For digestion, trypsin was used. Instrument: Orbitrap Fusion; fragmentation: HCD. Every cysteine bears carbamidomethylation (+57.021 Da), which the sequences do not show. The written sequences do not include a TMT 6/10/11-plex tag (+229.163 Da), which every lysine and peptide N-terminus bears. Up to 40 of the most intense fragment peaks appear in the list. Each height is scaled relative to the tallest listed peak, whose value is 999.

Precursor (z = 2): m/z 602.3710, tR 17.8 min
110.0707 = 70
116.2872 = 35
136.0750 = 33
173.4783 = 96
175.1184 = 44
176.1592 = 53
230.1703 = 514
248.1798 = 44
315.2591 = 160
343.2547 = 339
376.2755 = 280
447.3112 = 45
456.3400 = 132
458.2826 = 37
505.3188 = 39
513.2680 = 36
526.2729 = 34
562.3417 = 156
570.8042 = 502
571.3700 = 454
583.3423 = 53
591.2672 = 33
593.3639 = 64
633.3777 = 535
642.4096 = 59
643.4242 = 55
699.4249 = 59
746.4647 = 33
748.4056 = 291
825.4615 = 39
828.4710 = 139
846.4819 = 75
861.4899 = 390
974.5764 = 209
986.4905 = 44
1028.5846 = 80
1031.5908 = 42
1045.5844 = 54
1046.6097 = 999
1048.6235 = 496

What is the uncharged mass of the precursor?
First m/z − 1.00728, then × 2: 1202.727 Da.

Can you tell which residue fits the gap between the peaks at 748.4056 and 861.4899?
The distance between the peaks is 113.0843, which fits the residue mass of leucine or isoleucine (L/I), 113.0841.

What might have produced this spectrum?
LIDAGEK (0.99)

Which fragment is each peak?
m/z 230.1703: intact tag
m/z 315.2591: a(1)+
m/z 343.2547: b(1)+
m/z 376.2755: y(1)+
m/z 456.3400: b(2)+
m/z 505.3188: y(2)+
m/z 562.3417: y(3)+
m/z 571.3700: b(3)+
m/z 593.3639: p-H2O++
m/z 633.3777: y(4)+
m/z 642.4096: b(4)+
m/z 699.4249: b(5)+
m/z 748.4056: y(5)+
m/z 828.4710: b(6)+
m/z 861.4899: y(6)+